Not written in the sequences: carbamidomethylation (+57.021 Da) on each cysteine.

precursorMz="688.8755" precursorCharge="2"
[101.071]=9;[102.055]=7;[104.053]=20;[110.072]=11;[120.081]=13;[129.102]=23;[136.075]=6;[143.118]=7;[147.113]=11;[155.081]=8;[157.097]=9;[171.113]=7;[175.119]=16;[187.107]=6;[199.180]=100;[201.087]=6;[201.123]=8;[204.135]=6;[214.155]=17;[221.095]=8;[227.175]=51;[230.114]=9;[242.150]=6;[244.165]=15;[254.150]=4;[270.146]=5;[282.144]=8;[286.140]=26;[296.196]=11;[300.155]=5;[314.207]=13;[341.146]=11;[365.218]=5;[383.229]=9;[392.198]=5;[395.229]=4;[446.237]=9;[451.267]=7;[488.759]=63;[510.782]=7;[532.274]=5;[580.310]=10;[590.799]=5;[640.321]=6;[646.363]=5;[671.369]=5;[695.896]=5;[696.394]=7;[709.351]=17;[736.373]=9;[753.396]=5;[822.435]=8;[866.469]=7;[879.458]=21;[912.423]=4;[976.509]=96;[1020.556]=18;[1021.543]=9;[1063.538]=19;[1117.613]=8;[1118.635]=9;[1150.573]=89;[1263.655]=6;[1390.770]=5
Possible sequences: {"LLSSPGLEELYR": 0.99}
Chemical formula: C62H101N15O20
Theoretical neutral mass: 1375.7347 Da
Matched intensity: 63%
Backbone bonds with an ion: 10 of 11
Species: Homo sapiens
Precursor neutral mass: 1375.736 Da
Marked peaks:
102.055 → immonium E
136.075 → immonium Y
143.118 → int. GL-CO
155.081 → int. PG
171.113 → int. GL
175.119 → y1+
199.180 → a2+
201.123 → int. LS
227.175 → b2+
282.144 → int. GLE-H2O
296.196 → b3-H2O+
300.155 → int. GLE
314.207 → b3+
383.229 → b4-H2O+
451.267 → y3+
488.759 → y8++
532.274 → y9++
580.310 → y4+
709.351 → y5+
822.435 → y6+
879.458 → y7+
976.509 → y8+
1063.538 → y9+
1150.573 → y10+
1263.655 → y11+

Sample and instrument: Derived from Homo sapiens. The sample: run type: fraction series; strain: Hep3B; material: cells; health: hepatocellular carcinoma; method: Q Exactive, data-dependent LC-MS/MS; fraction: fraction 10. For these spectra the fragmentation method was HCD.